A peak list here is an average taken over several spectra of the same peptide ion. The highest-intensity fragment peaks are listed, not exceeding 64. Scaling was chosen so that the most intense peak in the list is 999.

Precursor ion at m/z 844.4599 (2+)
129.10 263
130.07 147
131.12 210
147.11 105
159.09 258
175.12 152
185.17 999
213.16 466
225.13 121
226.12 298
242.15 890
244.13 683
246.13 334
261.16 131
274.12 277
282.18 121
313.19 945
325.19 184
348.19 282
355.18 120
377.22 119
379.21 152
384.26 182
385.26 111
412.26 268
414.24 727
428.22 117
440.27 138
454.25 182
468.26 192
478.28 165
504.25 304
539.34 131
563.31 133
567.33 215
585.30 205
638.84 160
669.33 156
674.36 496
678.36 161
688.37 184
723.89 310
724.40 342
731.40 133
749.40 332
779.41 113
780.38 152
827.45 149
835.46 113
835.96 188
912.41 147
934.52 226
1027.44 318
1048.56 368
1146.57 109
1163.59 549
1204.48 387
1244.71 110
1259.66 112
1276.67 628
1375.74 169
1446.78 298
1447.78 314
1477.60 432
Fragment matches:
b3+: 313.19
b2+: 242.15
y12+: 1276.67
y11+: 1163.59
y10+: 1048.56
y14++ M+1: 724.40
y7+: 749.40
y14+ M+1: 1447.78
y14++: 723.89
y14+: 1446.78
b4+: 412.26
y9+: 934.52
prec-NH3++: 835.96
y13++: 688.37
a4+: 384.26
y13+: 1375.74
y4+: 478.28
y6+: 678.36
y12++: 638.84
y1+: 175.12
y3+: 379.21
b2-NH3+: 225.13
prec-H2O++: 835.46
y15-NH3++: 779.41
y12-NH3+: 1259.66
y11-NH3+: 1146.57
Interpretation: LQAVLDNGKAAEVFGR
Confidence in the match: 0.99
Explained intensity: 43%

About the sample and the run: The material is from Escherichia coli. Dissociation method: HCD.